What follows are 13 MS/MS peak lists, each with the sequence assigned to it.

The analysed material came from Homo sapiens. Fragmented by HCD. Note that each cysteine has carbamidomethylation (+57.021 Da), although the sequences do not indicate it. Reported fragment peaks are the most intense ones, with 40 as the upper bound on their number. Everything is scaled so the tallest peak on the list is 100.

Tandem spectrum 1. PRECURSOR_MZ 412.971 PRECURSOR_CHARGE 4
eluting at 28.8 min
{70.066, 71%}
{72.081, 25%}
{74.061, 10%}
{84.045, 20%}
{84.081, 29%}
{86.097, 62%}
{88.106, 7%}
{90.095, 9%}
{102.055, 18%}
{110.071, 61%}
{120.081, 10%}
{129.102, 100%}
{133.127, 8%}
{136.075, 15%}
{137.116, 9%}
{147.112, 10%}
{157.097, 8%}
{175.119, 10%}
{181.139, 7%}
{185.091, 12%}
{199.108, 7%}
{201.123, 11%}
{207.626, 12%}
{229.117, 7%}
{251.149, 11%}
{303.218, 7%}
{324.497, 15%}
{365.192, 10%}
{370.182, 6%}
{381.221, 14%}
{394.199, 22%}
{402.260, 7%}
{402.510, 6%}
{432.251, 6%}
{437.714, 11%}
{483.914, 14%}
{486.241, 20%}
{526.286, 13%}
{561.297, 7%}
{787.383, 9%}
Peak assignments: 175.119 = y1+ +R; 432.251 = y3+ +EK; 561.297 = y4+ +E; 787.383 = y6+ +PE; 394.199 = y6++; 437.714 = y7++ +S; 486.241 = y8++ +P; 324.497 = y8+++; 370.182 = y9+++ +H; 483.914 = y12+++ +DLL; 207.626 = y3-H2O++; 157.097 = int PS-CO; 185.091 = int PS; 201.123 = int DL-CO; 229.117 = int DL; 251.149 = int LH; 70.066 = Imm-P; 84.045 = Imm-E-H2O; 84.081 = Imm-K-NH3; 86.097 = Imm-L/I; 102.055 = Imm-E; 110.071 = Imm-H
Peptide: AKDLLHPSPEEEKR
Posterior probability: 99%
Alternatives: none close
Monoisotopic mass: 1647.8580 Da
From protein: Small ribosomal subunit protein eS27 (RPS27, P42677)

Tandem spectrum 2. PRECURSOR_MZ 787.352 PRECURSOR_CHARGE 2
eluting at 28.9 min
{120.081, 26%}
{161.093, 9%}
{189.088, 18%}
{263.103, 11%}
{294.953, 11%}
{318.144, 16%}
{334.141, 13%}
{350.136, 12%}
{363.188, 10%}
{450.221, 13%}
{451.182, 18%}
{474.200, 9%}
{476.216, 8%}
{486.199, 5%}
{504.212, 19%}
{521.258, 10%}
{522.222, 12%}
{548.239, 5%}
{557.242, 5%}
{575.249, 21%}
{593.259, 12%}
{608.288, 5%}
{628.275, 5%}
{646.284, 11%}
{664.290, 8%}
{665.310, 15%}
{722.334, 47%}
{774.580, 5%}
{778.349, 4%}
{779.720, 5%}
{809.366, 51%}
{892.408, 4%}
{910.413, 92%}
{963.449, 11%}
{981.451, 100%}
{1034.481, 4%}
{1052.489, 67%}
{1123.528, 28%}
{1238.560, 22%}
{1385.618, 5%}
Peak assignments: 363.188 = y3+ +SEK; 450.221 = y4+ +S; 521.258 = y5+ +A; 608.288 = y6+ +S; 665.310 = y7+ +G; 722.334 = y8+ +G; 809.366 = y9+ +S; 910.413 = y10+ +T; 981.451 = y11+ +A; 1052.489 = y12+ +A; 1123.528 = y13+ +A; 1238.560 = y14+ +D; 1385.618 = y15+ +F; 189.088 = b2+ +TS; 451.182 = b4+ +FD; 522.222 = b5+ +A; 593.259 = b6+ +A; 664.290 = b7+ +A; 892.408 = y10-H2O+; 963.449 = y11-H2O+; 1034.481 = y12-H2O+; 318.144 = b3-H2O+; 504.212 = b5-H2O+; 575.249 = b6-H2O+; 646.284 = b7-H2O+; 161.093 = a2+; 778.349 = precursor-H2O++; 263.103 = int FD; 334.141 = int FDA; 350.136 = int SFD; 120.081 = Imm-F
Peptide: TSFDAAATSGGSASSEK
Posterior probability: 99%
Alternatives: none close
Monoisotopic mass: 1572.6904 Da
From protein: Electron transfer flavoprotein subunit alpha, mitochondrial (ETFA, P13804)

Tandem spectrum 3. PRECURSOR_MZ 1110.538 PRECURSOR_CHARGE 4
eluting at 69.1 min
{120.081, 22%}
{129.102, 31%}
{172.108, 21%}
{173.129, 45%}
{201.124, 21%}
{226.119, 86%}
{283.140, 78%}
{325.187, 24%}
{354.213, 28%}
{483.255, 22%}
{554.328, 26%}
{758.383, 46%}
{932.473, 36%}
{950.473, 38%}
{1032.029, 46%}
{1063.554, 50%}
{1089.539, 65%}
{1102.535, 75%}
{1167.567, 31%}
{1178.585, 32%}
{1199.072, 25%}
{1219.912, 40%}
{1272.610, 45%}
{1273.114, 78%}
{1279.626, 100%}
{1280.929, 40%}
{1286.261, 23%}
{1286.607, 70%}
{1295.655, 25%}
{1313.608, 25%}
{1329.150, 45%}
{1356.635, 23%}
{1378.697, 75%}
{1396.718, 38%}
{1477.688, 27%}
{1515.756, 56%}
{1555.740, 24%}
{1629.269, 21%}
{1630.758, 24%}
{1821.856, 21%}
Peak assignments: 950.473 = y8+; 1063.554 = y9+ +L; 1178.585 = y10+ +D; 1279.626 = y11+ +T; 1378.697 = y12+ +V; 1515.756 = y13+ +H; 758.383 = y13++; 1199.072 = y21++; 1272.610 = y22++ +F; 1329.150 = y23++ +I; 1477.688 = y25++ +CH; 1555.740 = y27++ +GV; 1629.269 = y28++ +F; 1286.261 = y34+++; 201.124 = b2+ +SL; 483.255 = b5+ +GPQ; 1630.758 = b30++; 932.473 = y8-H2O+; 173.129 = a2+; 226.119 = int PQ; 283.140 = int GPQ; 325.187 = int PQV; 120.081 = Imm-F; 1273.114 = y22++ isotope; 1286.607 = y34+++ isotope
Peptide: SLGPQVAEGENVFGVCHIFASFNDTFVHVTDLSGKETICR selected as M+1
Posterior probability: 90%
Alternatives: none close
Monoisotopic mass: 4437.1158 Da
From protein: Small ribosomal subunit protein uS11 (RPS14, P62263)

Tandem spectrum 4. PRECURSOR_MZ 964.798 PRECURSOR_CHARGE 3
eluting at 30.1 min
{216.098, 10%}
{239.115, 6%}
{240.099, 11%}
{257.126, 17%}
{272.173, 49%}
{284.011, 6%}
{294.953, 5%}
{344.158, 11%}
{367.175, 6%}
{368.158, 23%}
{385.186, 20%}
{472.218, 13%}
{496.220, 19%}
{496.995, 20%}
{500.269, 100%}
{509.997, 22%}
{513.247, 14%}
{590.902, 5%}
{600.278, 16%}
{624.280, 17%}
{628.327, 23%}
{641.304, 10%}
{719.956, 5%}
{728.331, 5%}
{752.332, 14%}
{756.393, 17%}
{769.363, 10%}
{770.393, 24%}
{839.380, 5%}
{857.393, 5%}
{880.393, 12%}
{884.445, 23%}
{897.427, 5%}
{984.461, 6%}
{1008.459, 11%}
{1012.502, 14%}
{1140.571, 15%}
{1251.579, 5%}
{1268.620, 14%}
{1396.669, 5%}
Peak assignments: 272.173 = y2+ +PR; 500.269 = y4+ +PM; 628.327 = y5+ +Q; 756.393 = y6+ +Q; 884.445 = y7+ +Q; 1012.502 = y8+ +Q; 1140.571 = y9+ +Q; 1268.620 = y10+ +Q; 1396.669 = y11+ +Q; 1251.579 = y10-NH3+; 216.098 = int SQ; 257.126 = int QQ; 344.158 = int SQQ; 385.186 = int QQQ; 472.218 = int SQQQ; 513.247 = int QQQQ
Peptide: KSQQQQQQQQQQQQQQQQQPMPR
Posterior probability: 90%
Alternatives: none close
Monoisotopic mass: 2891.3805 Da
From protein: Nuclear receptor corepressor 2 (NCOR2, Q9Y618)

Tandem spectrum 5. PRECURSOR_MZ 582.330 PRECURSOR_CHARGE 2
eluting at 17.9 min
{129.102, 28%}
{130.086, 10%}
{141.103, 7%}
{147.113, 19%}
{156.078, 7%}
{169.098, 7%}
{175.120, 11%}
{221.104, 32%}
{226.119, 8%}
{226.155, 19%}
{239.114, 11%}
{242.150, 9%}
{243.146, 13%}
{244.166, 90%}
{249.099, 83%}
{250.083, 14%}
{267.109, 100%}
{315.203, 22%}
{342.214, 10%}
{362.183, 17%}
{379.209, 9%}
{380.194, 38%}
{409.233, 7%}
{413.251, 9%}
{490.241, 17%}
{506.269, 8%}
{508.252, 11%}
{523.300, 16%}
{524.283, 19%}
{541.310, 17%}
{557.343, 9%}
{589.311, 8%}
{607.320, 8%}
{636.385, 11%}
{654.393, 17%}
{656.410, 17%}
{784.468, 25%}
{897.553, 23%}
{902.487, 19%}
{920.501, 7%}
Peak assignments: 147.113 = y1+ +K; 244.166 = y2+ +P; 315.203 = y3+ +A; 557.343 = y5+ +NK; 656.410 = y6+ +V; 784.468 = y7+ +Q; 897.553 = y8+ +I; 267.109 = b2+ +EH; 380.194 = b3+ +I; 508.252 = b4+ +Q; 607.320 = b5+ +V; 920.501 = b8+ +NKA; 129.102 = y1-H2O+; 130.086 = y1-NH3+; 226.155 = y2-H2O+; 249.099 = b2-H2O+; 362.183 = b3-H2O+; 490.241 = b4-H2O+; 589.311 = b5-H2O+; 902.487 = b8-H2O+; 239.114 = a2+; 141.103 = int AP-CO; 169.098 = int AP; 242.150 = int IQ; 243.146 = int NK; 342.214 = int VNK; 379.209 = int HIQ; 413.251 = int VNKA
Peptide: EHIQVNKAPK
Posterior probability: 99%
Alternatives: none close
Monoisotopic mass: 1162.6459 Da
From protein: Large ribosomal subunit protein uL22 (RPL17, P18621)

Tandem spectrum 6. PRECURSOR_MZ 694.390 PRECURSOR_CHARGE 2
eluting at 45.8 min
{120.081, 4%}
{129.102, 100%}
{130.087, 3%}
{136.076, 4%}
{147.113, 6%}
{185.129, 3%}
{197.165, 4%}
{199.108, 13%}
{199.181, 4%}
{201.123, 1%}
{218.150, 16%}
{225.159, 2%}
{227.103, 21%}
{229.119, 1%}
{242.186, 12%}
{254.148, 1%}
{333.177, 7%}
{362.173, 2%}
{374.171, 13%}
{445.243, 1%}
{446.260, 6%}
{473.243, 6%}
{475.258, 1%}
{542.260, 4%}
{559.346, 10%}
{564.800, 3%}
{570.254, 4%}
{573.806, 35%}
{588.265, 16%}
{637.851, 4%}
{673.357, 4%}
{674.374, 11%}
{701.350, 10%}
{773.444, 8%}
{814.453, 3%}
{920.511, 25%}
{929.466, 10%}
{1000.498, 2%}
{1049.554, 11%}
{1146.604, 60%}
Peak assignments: 147.113 = y1+ +K; 218.150 = y2+ +A; 333.177 = y3+ +N(+0.98); 446.260 = y4+ +I; 559.346 = y5+ +I; 674.374 = y6+ +D; 773.444 = y7+ +V; 920.511 = y8+ +F; 1049.554 = y9+ +E; 1146.604 = y10+ +P; 573.806 = y10++; 637.851 = y11++ +K; 242.186 = b2+ +LK; 129.102 = y1-H2O+; 130.087 = y1-NH3+; 201.123 = y2-NH3+; 564.800 = y10-H2O++; 225.159 = b2-NH3+; 199.108 = int PE-CO; 227.103 = int PE; 229.119 = int DI; 362.173 = int FVD; 374.171 = int PEF; 473.243 = int PEFV; 475.258 = int FVDI; 588.265 = int PEFVD; 701.350 = int PEFVDI; 120.081 = Imm-F
Peptide: LKPEFVDIIN(+0.98)AK
Posterior probability: 90%
Alternatives: none close
Monoisotopic mass: 1386.7759 Da
From protein: Triosephosphate isomerase (TPI1, P60174)

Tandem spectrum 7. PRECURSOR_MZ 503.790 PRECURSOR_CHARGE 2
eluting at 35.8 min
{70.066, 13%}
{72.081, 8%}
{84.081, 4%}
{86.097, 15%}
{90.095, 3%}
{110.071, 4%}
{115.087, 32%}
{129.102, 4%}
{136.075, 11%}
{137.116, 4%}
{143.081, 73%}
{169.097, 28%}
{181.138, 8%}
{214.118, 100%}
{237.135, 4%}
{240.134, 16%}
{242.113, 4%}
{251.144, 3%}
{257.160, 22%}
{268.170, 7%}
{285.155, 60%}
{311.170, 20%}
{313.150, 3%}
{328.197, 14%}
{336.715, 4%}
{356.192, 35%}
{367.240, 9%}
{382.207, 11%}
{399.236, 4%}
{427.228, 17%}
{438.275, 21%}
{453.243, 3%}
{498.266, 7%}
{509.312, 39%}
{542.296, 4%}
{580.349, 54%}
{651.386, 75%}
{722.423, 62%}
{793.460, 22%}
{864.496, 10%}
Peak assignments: 438.275 = y3+ +KYK; 509.312 = y4+ +A; 580.349 = y5+ +A; 651.386 = y6+ +A; 722.423 = y7+ +A; 793.460 = y8+ +A; 864.496 = y9+ +A; 143.081 = b2+ +AA; 214.118 = b3+ +A; 285.155 = b4+ +A; 356.192 = b5+ +A; 427.228 = b6+ +A; 498.266 = b7+ +A; 129.102 = y1-H2O+; 115.087 = a2+; 257.160 = a4+; 328.197 = a5+; 399.236 = a6+; 84.081 = Imm-K-NH3; 136.075 = Imm-Y
Peptide: AAAAAAAAKYK
Posterior probability: 90%
Alternatives: none close
Monoisotopic mass: 1005.5607 Da

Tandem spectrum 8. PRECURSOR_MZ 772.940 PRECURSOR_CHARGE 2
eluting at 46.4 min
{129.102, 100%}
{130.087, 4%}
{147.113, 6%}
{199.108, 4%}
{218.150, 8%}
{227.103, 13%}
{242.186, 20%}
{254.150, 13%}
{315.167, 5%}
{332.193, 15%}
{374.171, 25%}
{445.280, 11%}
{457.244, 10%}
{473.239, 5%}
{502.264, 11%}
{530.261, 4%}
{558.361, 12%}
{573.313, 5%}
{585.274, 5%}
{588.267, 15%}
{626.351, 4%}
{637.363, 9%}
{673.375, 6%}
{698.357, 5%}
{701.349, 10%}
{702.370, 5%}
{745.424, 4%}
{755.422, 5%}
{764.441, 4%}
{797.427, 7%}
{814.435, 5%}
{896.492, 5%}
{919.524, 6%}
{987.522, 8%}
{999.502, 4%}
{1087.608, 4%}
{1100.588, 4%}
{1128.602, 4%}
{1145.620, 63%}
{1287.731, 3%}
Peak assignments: 147.113 = y1+ +K; 218.150 = y2+ +A; 332.193 = y3+ +N; 445.280 = y4+ +I; 558.361 = y5+ +I; 919.524 = y8+ +FVD; 1145.620 = y10+ +PE; 573.313 = y10++; 637.363 = y11++ +K; 626.351 = b6+; 987.522 = b9+ +FVD; 1100.588 = b10+ +I; 129.102 = y1-H2O+; 130.087 = y1-NH3+; 315.167 = y3-NH3+; 1128.602 = y10-NH3+; 254.150 = b3-H2O+; 199.108 = int PE-CO; 227.103 = int PE; 242.186 = int LK; 374.171 = int PEF; 473.239 = int PEFV; 502.264 = int KPEF; 588.267 = int PEFVD; 701.349 = int PEFVDI
Peptide: ASLKPEFVDIINAK
Posterior probability: 99%
Alternatives: none close
Monoisotopic mass: 1543.8610 Da
From protein: Triosephosphate isomerase (TPI1, P60174)

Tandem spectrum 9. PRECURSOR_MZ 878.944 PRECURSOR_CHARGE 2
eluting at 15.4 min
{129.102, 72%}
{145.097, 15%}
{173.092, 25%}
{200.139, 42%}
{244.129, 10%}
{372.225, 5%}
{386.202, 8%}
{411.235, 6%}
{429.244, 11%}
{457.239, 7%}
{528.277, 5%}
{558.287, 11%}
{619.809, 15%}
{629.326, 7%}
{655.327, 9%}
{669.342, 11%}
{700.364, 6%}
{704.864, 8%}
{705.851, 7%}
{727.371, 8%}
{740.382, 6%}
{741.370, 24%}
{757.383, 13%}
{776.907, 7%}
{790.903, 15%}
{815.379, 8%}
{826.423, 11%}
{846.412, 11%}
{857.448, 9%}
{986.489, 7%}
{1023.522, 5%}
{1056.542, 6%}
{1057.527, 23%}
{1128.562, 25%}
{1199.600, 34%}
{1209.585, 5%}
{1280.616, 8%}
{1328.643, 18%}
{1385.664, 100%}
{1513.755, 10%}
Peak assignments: 857.448 = y9+; 986.489 = y10+ +E; 1057.527 = y11+ +A; 1128.562 = y12+ +A; 1199.600 = y13+ +A; 1328.643 = y14+ +E; 1385.664 = y15+ +G; 1513.755 = y16+ +K; 757.383 = y16++; 173.092 = b2+ +TA; 244.129 = b3+ +A; 372.225 = b4+ +K; 429.244 = b5+ +G; 558.287 = b6+ +E; 629.326 = b7+ +A; 700.364 = b8+ +A; 386.202 = b9++ +A; 1056.542 = b11+ +ER; 705.851 = b15++; 741.370 = b16++ +A; 790.903 = b17++ +V; 826.423 = b18++ +A; 411.235 = b5-H2O+; 145.097 = a2+; 200.139 = int AK
Peptide: TAAKGEAAAERPGEAAVAS
Posterior probability: 99%
Alternatives: none close
Monoisotopic mass: 1755.8751 Da
From protein: Myristoylated alanine-rich C-kinase substrate (MARCKS, P29966)

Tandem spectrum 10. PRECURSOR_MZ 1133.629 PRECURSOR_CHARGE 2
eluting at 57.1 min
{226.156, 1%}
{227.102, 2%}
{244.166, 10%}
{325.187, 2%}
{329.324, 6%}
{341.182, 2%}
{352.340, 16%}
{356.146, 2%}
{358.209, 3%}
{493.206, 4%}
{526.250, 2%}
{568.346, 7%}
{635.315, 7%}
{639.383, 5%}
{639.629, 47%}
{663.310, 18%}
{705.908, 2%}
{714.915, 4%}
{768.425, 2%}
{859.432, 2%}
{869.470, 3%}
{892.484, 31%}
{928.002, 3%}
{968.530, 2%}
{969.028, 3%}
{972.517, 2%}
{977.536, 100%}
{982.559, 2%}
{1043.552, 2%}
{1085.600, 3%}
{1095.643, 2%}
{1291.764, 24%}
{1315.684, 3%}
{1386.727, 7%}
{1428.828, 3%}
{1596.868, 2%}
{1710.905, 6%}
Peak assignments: 244.166 = y2+ +PK; 358.209 = y3+ +N; 568.346 = y5+ +PL; 639.383 = y6+ +A; 768.425 = y7+ +E; 869.470 = y8+ +T; 982.559 = y9+ +L; 1095.643 = y10+ +L; 1291.764 = y12+ +PV; 1428.828 = y13+ +H; 714.915 = y13++; 892.484 = y16++ +PEE; 928.002 = y17++ +A; 977.536 = y18++ +V; 226.156 = y2-H2O+; 341.182 = y3-NH3+; 705.908 = y13-H2O++; 968.530 = y18-H2O++; 969.028 = y18-NH3++; 227.102 = int PE; 325.187 = int PLN; 356.146 = int PEE; 493.206 = int PEEH
Peptide: (+43.01)-LRVAPEEHPVLLTEAPLNPK
Posterior probability: 99%
Alternatives: none close
Monoisotopic mass: 2265.2481 Da

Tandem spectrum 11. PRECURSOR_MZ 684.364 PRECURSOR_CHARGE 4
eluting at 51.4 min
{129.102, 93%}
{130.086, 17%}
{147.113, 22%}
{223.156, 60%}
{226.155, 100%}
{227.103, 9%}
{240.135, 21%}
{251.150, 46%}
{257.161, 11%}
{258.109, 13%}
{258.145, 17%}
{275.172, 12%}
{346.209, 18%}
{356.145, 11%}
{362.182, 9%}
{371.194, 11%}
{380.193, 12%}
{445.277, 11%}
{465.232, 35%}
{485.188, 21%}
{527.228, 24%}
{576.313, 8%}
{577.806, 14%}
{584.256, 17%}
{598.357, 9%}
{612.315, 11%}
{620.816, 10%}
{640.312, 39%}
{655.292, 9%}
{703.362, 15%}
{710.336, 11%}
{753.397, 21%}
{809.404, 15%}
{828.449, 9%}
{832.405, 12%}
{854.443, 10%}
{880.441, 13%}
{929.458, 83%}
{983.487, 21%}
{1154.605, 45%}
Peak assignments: 147.113 = y1+ +K; 275.172 = y2+ +Q; 346.209 = y3+ +A; 445.277 = y4+ +V; 703.362 = y6+ +EE; 832.405 = y7+ +E; 929.458 = y8+ +P; 465.232 = y8++; 1154.605 = y10+ +PK; 577.806 = y10++; 251.150 = b2+ +HI; 380.193 = b3+ +E; 527.228 = b4+ +M(+15.99); 640.312 = b5+ +I; 753.397 = b6+ +L; 854.443 = b7+ +T; 983.487 = b8+ +E; 620.816 = b10++ +KE; 129.102 = y1-H2O+; 130.086 = y1-NH3+; 257.161 = y2-H2O+; 258.145 = y2-NH3+; 362.182 = b3-H2O+; 576.313 = b5-CH4SO+; 223.156 = a2+; 612.315 = a5+; 226.155 = int PK; 227.103 = int PE; 258.109 = int EQ; 356.145 = int PEE; 371.194 = int EQI; 485.188 = int PEEE; 584.256 = int PEEEV; 655.292 = int PEEEVA; 710.336 = int PKPEEE
Peptide: HIEM(+15.99)ILTEKEQIVPKPEEEVAQK
Posterior probability: 99%
Alternatives: none close
Monoisotopic mass: 2733.4259 Da
From protein: Large ribosomal subunit protein uL22 (RPL17, P18621)

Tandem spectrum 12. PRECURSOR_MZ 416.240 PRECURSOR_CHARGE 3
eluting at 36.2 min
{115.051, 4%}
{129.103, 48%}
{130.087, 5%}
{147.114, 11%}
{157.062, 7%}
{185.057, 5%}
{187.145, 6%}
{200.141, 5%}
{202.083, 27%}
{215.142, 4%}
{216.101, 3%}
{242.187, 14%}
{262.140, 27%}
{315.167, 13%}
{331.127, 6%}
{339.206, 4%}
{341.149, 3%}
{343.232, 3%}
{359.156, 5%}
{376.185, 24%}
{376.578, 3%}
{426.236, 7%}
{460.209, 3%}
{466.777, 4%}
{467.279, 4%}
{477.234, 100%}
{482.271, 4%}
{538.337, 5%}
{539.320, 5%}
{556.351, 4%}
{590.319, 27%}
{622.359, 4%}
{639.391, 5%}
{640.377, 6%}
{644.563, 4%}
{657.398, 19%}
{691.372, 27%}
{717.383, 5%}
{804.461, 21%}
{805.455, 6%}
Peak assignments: 147.114 = y1+ +K; 262.140 = y2+ +D; 376.185 = y3+ +N; 477.234 = y4+ +T; 590.319 = y5+ +I; 691.372 = y6+ +T; 804.461 = y7+ +I; 466.777 = y8++ +K; 200.141 = b2+ +KA; 315.167 = b3+ +N(+0.98); 556.351 = b5+ +KI; 657.398 = b6+ +T; 129.103 = y1-H2O+; 130.087 = y1-NH3+; 359.156 = y3-NH3+; 460.209 = y4-NH3+; 426.236 = b4-NH3+; 538.337 = b5-H2O+; 539.320 = b5-NH3+; 639.391 = b6-H2O+; 640.377 = b6-NH3+; 187.145 = int IT-CO; 215.142 = int IT; 216.101 = int TN; 242.187 = int KI; 331.127 = int TND; 467.279 = y8++ isotope
Peptide: KAN(+0.98)KITITNDK
Posterior probability: 99%
Alternatives: none close
Monoisotopic mass: 1245.6929 Da

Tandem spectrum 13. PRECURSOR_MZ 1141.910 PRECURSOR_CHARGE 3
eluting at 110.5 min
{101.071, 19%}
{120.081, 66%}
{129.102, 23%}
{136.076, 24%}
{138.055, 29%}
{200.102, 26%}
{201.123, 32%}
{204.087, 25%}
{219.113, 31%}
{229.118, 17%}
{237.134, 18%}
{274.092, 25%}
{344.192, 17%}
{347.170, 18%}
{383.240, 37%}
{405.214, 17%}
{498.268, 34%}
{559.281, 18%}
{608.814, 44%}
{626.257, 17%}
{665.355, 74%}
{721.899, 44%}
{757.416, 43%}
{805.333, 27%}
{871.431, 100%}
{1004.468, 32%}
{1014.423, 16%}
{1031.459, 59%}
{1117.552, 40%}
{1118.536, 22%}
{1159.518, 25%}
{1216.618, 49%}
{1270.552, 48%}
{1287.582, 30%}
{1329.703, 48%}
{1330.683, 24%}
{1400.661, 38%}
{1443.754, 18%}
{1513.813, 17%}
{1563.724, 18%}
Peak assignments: 383.240 = y3+ +HVK; 498.268 = y4+ +D; 871.431 = y7+ +PFE; 1031.459 = y8+ +C; 1159.518 = y9+ +Q; 1287.582 = y10+ +Q; 1400.661 = y11+ +L; 1563.724 = y12+ +Y; 229.118 = b2+ +DL; 805.333 = b7+; 1004.468 = b9+ +KA; 1117.552 = b10+ +L; 559.281 = b10++; 1216.618 = b11+ +V; 608.814 = b11++; 1329.703 = b12+ +L; 665.355 = b12++; 721.899 = b13++ +I; 1513.813 = b14+ +A; 757.416 = b14++; 129.102 = y1-H2O+; 1270.552 = y10-NH3+; 201.123 = a2+; 200.102 = int AQ; 219.113 = int AF; 237.134 = int HV; 347.170 = int FAQ; 405.214 = int QYL; 626.257 = int PFEDH; 101.071 = Imm-Q; 120.081 = Imm-F; 136.076 = Imm-Y
Peptide: DLGEENFKALVLIAFAQYLQQCPFEDHVK selected as M+1
Posterior probability: 90%
Alternatives: none close
Monoisotopic mass: 3421.7017 Da
From protein: Albumin (ALB, P02768)